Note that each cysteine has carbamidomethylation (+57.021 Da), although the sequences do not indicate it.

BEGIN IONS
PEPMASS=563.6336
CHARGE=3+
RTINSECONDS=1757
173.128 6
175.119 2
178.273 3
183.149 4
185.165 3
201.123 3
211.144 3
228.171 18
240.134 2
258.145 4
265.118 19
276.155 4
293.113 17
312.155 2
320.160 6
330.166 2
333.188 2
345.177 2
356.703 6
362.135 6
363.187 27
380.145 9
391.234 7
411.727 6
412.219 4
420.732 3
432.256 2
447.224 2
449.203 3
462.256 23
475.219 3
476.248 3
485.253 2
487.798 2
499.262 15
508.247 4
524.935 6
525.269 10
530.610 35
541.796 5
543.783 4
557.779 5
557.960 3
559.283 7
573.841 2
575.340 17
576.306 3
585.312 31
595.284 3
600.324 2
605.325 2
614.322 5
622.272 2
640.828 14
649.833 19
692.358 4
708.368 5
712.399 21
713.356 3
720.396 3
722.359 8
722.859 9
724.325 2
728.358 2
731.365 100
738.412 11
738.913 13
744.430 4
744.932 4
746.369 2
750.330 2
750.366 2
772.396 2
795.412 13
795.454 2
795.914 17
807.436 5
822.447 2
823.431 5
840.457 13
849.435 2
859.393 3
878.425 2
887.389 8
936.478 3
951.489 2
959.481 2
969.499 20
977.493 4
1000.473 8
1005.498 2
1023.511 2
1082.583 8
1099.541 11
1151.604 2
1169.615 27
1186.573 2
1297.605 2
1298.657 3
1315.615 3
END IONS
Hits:
  VKYESLEQHIVSEK 99%
Mods: none | Mass error: +0.5 ppm | Intensity explained: 74% | Bond coverage: 12 of 13 | From protein: DDK kinase regulatory subunit DBF4 (DBF4, P32325) | Protein's organism: Saccharomyces cerevisiae
Labelled peaks: 276.155 (y2), 363.187 (y3), 462.256 (y4), 575.340 (y5), 712.399 (y6), 356.703 (y6(2+)), 840.457 (y7), 420.732 (y7(2+)), 969.499 (y8), 485.253 (y8(2+)), 1082.583 (y9), 541.796 (y9(2+)), 1169.615 (y10), 585.312 (y10(2+)), 1298.657 (y11), 649.833 (y11(2+)), 731.365 (y12(2+)), 795.412 (y13(2+)), 530.610 (y13(3+)), 228.171 (b2), 391.234 (b3), 720.396 (b6), 849.435 (b7), 977.493 (b8), 557.779 (b9(2+)), 614.322 (b10(2+)), 258.145 (y2-18), 345.177 (y3-18), 822.447 (y7-18), 823.431 (y7-17), 411.727 (y7-18(2+)), 412.219 (y7-17(2+)), 951.489 (y8-18), 476.248 (y8-18(2+)), 1151.604 (y10-18), 576.306 (y10-18(2+)), 640.828 (y11-18(2+)), 722.359 (y12-18(2+)), 722.859 (y12-17(2+)), 211.144 (b2-17), 959.481 (b8-18), 557.960 (prec-17(3+)), 173.128 (SL-28 internal), 201.123 (SL internal), 265.118 (YE-28 internal), 293.113 (YE internal), 312.155 (ESL-18 internal), 330.166 (ESL internal), 362.135 (YES-18 internal), 380.145 (YES internal), 795.914 (y13(2+)+i)

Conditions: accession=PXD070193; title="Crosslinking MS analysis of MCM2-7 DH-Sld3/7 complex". The sample was sourced from Saccharomyces cerevisiae. Crosslinking mass spectrometry was used to check the 3D organisation of the phosphorylated MCM2-7 double hexamer bound to Sld3-Sld7, especially the flexible Sld3/7 regions, in support of cryo-EM models. A single BS3-crosslinked preparation was digested and fractionated by size exclusion chromatography, and each fraction was analysed by LC-MS/MS, with some fractions injected twice. Sample details: run type: fraction series; material: purified MCM2-7 double hexamer-Sld3/Sld7 protein complex; treatment: BS3 crosslinking; dose: 5 mM BS3; extract: tryptic peptides, size exclusion enriched crosslinked peptides; fraction: SEC fraction 10. Proteins were subjected to digestion with trypsin. Instrument for these spectra: Orbitrap Fusion Lumos.